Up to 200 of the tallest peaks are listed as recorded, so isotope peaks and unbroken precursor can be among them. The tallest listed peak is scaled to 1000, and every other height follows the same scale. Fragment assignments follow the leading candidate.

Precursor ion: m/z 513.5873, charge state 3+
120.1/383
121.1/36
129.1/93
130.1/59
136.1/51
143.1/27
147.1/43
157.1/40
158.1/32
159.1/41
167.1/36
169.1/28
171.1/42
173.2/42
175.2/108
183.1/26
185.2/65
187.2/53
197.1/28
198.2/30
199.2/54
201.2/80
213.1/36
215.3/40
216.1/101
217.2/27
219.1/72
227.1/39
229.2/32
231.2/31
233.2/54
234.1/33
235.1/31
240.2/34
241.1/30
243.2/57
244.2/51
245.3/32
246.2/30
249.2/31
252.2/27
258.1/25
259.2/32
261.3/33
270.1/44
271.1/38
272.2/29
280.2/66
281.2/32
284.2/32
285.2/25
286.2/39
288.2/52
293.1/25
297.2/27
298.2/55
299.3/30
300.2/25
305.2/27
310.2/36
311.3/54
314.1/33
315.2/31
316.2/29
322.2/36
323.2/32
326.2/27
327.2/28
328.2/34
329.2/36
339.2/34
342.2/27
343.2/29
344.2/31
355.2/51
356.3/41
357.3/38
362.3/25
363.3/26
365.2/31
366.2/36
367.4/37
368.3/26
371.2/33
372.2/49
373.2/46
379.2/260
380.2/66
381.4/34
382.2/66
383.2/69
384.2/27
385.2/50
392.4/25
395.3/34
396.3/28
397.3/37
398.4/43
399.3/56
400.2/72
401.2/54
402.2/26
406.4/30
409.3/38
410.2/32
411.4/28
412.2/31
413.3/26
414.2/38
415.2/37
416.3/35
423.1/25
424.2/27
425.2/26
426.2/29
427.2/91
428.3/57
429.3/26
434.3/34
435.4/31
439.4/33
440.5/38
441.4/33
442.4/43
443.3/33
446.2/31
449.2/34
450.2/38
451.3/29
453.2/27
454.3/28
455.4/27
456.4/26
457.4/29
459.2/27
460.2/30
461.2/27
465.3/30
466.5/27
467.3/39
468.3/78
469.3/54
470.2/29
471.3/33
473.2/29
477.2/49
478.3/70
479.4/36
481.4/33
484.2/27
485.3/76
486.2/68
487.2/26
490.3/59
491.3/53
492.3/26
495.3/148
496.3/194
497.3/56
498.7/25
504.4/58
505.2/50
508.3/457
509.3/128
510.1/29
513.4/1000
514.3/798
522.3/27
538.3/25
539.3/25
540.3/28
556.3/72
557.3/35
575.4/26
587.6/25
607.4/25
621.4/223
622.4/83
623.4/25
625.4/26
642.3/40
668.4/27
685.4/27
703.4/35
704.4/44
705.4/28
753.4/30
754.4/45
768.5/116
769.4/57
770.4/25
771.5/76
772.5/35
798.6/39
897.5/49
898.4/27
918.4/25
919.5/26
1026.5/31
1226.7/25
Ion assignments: y1 +R at 175.2, y3 +GF at 379.2, y4 +E at 508.3, y5 +I at 621.4, y5(2+) at 311.3, y6 +F at 768.5, y7 +E at 897.5, y8 +E at 1026.5, y10 +SL at 1226.7, b2 +TN at 216.1, b4 +PS at 400.2, b6 +LE at 642.3, b7 +E at 771.5, b8 +F at 918.4, y4-H2O at 490.3, b2-H2O at 198.2, b2-NH3 at 199.2, b4-H2O at 382.2, b4-NH3 at 383.2, b5-H2O at 495.3, b5-NH3 at 496.3, a4 at 372.2, a5 at 485.3, imm(F) at 120.1, y3 13C at 380.2, b5-NH3 13C at 497.3, y4 13C at 509.3, y5 13C at 622.4, y6 13C at 769.4, b7 13C at 772.5, y7 13C at 898.4
Suggested sequence: TNPSLEEFIEGFR, 0.99
Elemental formula: C69H103N17O23
Cleavages seen: 10 of 12
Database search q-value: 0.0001
Taxon: Exaiptasia diaphana
Stretches of unproven order: T1-N2, G11-F12

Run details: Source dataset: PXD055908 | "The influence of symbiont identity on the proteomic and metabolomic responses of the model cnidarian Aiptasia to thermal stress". The sample was obtained from Exaiptasia diaphana. Sample details: material: host tissue fraction (symbionts removed). Proteins were subjected to digestion with trypsin. Acquisition: HCD on Orbitrap Fusion Lumos. The fragment scans are low resolution (about ±0.5 m/z).